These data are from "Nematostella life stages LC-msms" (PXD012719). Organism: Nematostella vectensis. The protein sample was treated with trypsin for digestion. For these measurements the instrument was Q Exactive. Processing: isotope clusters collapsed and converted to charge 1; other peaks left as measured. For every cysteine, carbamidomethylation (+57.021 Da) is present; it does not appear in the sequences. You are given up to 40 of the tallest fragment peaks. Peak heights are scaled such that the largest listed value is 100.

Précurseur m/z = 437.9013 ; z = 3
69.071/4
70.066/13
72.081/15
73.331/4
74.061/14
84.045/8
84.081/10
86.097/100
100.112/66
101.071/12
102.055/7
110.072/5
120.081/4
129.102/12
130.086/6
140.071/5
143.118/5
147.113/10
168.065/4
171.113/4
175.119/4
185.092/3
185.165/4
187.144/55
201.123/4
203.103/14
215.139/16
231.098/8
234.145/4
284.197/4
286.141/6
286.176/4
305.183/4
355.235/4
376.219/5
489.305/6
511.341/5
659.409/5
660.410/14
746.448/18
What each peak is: y1 147.11 | y1++ 74.06 | b2 231.10 | y1-H2O 129.10 | y1-NH3 130.09 | a2 203.10 | int. LGD 286.14 | int. ITA 286.18 | imm. E-H2O 84.05 | imm. K-NH3 84.08 | imm. L/I 86.10 | imm. E 102.06 | imm. H 110.07
Top candidate: TELGDITAHNIK (weak)